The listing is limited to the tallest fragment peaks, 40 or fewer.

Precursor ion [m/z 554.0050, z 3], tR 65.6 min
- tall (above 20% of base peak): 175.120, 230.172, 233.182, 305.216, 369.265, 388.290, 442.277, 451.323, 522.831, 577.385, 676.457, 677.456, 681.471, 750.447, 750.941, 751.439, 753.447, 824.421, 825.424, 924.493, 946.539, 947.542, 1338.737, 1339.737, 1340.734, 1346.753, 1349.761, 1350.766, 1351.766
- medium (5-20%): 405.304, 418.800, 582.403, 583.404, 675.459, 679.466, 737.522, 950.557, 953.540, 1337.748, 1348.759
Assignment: [TMTpro]-K[TMTpro]VQHQQQR
Probability: 80%
Neutral mass: 1658.993 Da
Explained peaks: 175.12 y1 | 824.42 y6 | 737.52 b1 | 369.27 b1++ | 418.80 b2++ | 305.22 tag ion

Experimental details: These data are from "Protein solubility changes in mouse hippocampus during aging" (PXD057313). Sample organism: Mus musculus. Sample conditions: run type: fraction series; material: hippocampus; fraction: 1. Proteins were subjected to digestion with trypsin. MS instrument: Orbitrap Exploris 480 | fragmentation: HCD.